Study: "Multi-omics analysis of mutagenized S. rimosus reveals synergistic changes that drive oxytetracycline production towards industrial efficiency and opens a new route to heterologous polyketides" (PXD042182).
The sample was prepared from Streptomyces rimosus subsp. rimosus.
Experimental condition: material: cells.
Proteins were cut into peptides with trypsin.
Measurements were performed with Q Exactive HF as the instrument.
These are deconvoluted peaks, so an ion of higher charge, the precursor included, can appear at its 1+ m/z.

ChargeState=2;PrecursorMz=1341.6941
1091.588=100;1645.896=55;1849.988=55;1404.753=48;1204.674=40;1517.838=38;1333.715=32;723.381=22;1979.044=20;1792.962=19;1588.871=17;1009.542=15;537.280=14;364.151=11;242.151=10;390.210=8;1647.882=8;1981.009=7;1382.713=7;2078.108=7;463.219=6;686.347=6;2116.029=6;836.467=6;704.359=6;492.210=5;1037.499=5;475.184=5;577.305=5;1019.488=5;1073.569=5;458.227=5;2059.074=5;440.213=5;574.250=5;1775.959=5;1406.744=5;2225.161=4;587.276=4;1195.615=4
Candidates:
- IQSEFVEGFGALAELPSAISVFGSAR 99%
Modifications: none; Error: +1.3 ppm; Matched intensity: 87%; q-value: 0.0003; Protein match: Cytokinin riboside 5'-monophosphate phosphoribohydrolase (yvdD, A0ABY3YYV5); Organism: Streptomyces rimosus; Order not fixed by the main ion series: I1-Q2, S3-E4, P16-A18, S20-V21, G23-R26
Assigned peaks: {"b2": 242.151, "internal SEF": 364.151, "y4": 390.210, "b4-H2O": 440.213, "b4": 458.227, "internal SEFV": 463.219, "internal QSEF": 492.210, "y5": 537.280, "b6-H2O": 686.347, "b6": 704.359, "y7": 723.381, "y8": 836.467, "b9-H2O": 1019.488, "b9": 1037.499, "y11-H2O": 1073.569, "y11": 1091.588, "y12": 1204.674, "y13": 1333.715, "y14": 1404.753, "y15": 1517.838, "y16": 1588.871, "y17": 1645.896, "y18": 1792.962, "y19": 1849.988, "y20": 1979.044, "y21": 2078.108, "y22": 2225.161}